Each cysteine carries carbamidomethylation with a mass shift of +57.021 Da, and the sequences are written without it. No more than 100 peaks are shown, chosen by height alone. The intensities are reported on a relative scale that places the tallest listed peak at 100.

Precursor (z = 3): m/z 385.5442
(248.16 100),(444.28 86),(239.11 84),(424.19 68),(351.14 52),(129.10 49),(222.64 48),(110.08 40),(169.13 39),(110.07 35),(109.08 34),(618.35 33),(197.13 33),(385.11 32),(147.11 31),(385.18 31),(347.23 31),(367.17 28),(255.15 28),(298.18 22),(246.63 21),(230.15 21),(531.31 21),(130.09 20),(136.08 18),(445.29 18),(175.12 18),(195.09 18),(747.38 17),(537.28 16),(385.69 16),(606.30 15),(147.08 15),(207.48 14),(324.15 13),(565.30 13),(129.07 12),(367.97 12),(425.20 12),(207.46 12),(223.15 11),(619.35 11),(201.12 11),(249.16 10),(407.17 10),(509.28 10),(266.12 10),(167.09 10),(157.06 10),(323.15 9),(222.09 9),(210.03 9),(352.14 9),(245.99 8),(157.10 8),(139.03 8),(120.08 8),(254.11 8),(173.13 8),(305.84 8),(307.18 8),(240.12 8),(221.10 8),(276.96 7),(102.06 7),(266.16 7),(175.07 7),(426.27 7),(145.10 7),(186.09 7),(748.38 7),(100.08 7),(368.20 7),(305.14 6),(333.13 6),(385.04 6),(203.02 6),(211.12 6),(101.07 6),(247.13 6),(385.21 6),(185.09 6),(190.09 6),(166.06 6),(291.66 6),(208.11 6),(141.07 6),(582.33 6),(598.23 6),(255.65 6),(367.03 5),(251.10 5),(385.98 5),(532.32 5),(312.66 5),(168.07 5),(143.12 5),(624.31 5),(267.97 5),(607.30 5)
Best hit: THQGLSSPVTK
Estimated probability: 0.99
Molecular formula: C49H83N15O17
Monoisotopic mass: 1153.6091 Da
Precursor error: +1.4 ppm
Share of listed intensity explained: 61%
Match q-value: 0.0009
Neutral mass: 1153.611 Da
Peptide ends: one end was not made by the enzyme
Order not fixed by the main ion series: T1-H2
Fragment matches: y2+ = 248.16; y4+ = 444.28; b2+ = 239.11; b4+ = 424.19; y1-H2O+ = 129.10; y4++ = 222.64; internal PV-CO = 169.13; imm H = 110.07; y6+ = 618.35; internal PV = 197.13; y1+ = 147.11; y3+ = 347.23; b3+ = 367.17; internal PVT = 298.18; y2-H2O+ = 230.15; y5+ = 531.31; y1-NH3+ = 130.09; y4+ M+1 = 445.29; b5+ = 537.28; b6-H2O+ = 606.30; internal SS-CO = 147.08; b4+ M+1 = 425.20; y4++ M+1 = 223.15; y6+ M+1 = 619.35; internal LS = 201.12; y2+ M+1 = 249.16; b4-NH3+ = 407.17; a5+ = 509.28; internal HQ = 266.12; internal SS-H2O = 157.06; internal HQG = 323.15; internal SP-CO = 157.10; internal LS-CO = 173.13; b2+ M+1 = 240.12; b2-H2O+ = 221.10; y5++ = 266.16; internal SS = 175.07; y4-H2O+ = 426.27; internal QG = 186.09; a2+ = 211.12; imm Q = 101.07; internal SP = 185.09; y5+ M+1 = 532.32; b6++ = 312.66; b6+ = 624.31; b6-H2O+ M+1 = 607.30

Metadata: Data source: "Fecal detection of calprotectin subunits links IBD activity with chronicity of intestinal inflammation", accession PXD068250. The sample material stems from Homo sapiens. The study examines the configurations (dimers versus heterotetramer) and functions of the calprotectin subunits S100A8 and S100A9 in inflammatory bowel disease. Stool from patients with active IBD was used for co-immunoprecipitation with S100A8 or S100A9 antibodies to define their protein interaction partners, and size-exclusion fractions of stool and recombinant proteins were analysed by LC-MS/MS. The peptides come from proteins digested with trypsin. Acquired on Orbitrap Eclipse with HCD.